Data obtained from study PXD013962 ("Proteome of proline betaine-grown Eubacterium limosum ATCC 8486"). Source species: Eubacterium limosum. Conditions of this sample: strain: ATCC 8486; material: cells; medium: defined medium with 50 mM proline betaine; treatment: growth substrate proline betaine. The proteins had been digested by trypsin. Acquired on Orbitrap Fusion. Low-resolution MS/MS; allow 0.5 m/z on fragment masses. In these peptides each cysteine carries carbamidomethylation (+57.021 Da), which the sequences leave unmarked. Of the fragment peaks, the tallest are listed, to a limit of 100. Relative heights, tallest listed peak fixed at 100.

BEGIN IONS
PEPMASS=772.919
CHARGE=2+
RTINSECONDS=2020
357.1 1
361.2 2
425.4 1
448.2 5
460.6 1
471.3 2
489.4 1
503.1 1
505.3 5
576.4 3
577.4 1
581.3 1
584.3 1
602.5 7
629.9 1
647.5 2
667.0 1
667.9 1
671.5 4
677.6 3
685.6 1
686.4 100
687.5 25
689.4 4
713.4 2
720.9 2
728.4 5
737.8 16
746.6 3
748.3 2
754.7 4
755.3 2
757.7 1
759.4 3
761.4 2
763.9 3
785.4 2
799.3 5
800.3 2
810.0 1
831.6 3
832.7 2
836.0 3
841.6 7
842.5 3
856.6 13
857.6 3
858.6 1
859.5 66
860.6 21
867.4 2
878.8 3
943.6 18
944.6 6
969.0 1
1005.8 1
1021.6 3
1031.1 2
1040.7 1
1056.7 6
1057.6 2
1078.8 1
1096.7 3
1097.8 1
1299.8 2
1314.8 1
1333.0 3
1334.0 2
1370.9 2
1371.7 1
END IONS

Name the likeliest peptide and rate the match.
VLFEISGIPEDVAR
P(correct): 0.99

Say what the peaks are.
  686.4 y6
  859.5 b8
  687.5 y6 isotope
  860.6 b8 isotope
  943.6 y9
  856.6 y8
  602.5 b5
  841.6 b8-18
  944.6 y9 isotope
  1056.7 y10
  799.3 y7
  728.4 b7-18
  671.5 b6-18
  689.4 b6
  842.5 b8-18 isotope
  746.6 b7
  831.6 a8
  857.6 y8 isotope
  1370.9 b13
  1057.6 y10 isotope
  1299.8 b12
  800.3 y7 isotope
  1371.7 b13 isotope

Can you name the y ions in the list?
y6, y7, y8, y9 and y10.

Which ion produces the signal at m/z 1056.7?
The peak at m/z 1056.7 comes from y10, that is, the last 10 residues (ISGIPEDVAR), charge 1+.

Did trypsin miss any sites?
No site was missed.

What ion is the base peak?
mz=686.4; ion=y6; description=the last 6 residues (PEDVAR), charge 1+